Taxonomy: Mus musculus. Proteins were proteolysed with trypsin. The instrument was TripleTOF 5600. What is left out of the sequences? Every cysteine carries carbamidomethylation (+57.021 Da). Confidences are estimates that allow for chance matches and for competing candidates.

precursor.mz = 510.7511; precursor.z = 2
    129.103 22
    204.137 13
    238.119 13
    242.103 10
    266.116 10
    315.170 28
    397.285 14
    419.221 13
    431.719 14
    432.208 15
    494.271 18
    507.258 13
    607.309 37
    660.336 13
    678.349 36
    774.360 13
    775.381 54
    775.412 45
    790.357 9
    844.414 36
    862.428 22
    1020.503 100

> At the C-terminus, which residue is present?
K, that is, lysine.

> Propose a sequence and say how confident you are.
- ASSPATSSQGK: 0.99

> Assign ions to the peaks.
129.103 y1-H2O
204.137 y2
315.170 y3-NH3
419.221 y4
431.719 y9++
607.309 y6
660.336 y7-H2O
678.349 y7
775.381 y8
844.414 y9-H2O
862.428 y9
1020.503 precursor

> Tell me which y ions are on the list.
y2, y4, y6, y7, y8 and y9.